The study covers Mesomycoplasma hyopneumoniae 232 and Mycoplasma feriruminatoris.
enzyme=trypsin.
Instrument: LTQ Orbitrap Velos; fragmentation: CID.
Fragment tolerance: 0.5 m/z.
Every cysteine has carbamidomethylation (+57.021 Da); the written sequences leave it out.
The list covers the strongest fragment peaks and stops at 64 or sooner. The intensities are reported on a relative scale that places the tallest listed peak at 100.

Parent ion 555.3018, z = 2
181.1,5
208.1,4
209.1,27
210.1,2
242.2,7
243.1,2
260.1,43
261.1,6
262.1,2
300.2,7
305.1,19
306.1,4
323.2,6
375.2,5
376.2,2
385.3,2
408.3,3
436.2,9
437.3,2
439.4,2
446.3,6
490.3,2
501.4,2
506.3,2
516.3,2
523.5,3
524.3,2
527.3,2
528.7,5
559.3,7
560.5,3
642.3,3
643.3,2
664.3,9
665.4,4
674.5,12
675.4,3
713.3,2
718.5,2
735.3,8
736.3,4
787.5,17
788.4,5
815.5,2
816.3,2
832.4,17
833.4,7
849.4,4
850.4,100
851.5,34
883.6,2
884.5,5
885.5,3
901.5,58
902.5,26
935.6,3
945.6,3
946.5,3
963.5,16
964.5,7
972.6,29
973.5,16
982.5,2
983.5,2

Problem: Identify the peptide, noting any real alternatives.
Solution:
1. HANIDLADLK [very strong, 99%]

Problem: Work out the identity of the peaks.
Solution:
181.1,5 [a2]
208.1,4 [?]
209.1,27 [b2]
210.1,2 [?]
242.2,7 [y2-H2O]
243.1,2 [?]
260.1,43 [y2]
261.1,6 [?]
262.1,2 [?]
300.2,7 [?]
305.1,19 [b3-H2O]
306.1,4 [?]
323.2,6 [b3]
375.2,5 [y3]
376.2,2 [y3 M+1]
385.3,2 [?]
408.3,3 [a4]
436.2,9 [b4]
437.3,2 [b4 M+1]
439.4,2 [?]
446.3,6 [y4]
490.3,2 [?]
501.4,2 [?]
506.3,2 [?]
516.3,2 [?]
523.5,3 [?]
524.3,2 [?]
527.3,2 [?]
528.7,5 [?]
559.3,7 [y5]
560.5,3 [y5 M+1]
642.3,3 [?]
643.3,2 [?]
664.3,9 [b6]
665.4,4 [b6 M+1]
674.5,12 [y6]
675.4,3 [y6 M+1]
713.3,2 [?]
718.5,2 [?]
735.3,8 [b7]
736.3,4 [b7 M+1]
787.5,17 [y7]
788.4,5 [y7 M+1]
815.5,2 [?]
816.3,2 [?]
832.4,17 [b8-H2O]
833.4,7 [?]
849.4,4 [?]
850.4,100 [b8]
851.5,34 [b8 M+1]
883.6,2 [?]
884.5,5 [y8-NH3]
885.5,3 [y8-NH3 M+1]
901.5,58 [y8]
902.5,26 [y8 M+1]
935.6,3 [?]
945.6,3 [b9-H2O]
946.5,3 [?]
963.5,16 [b9]
964.5,7 [b9 M+1]
972.6,29 [y9]
973.5,16 [y9 M+1]
982.5,2 [?]
983.5,2 [?]

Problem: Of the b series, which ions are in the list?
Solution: b2, b3, b4, b6, b7, b8 and b9.

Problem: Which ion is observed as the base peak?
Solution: You are looking at b8 at m/z 850.4, which corresponds to the first 8 residues (HANIDLAD), charge 1+.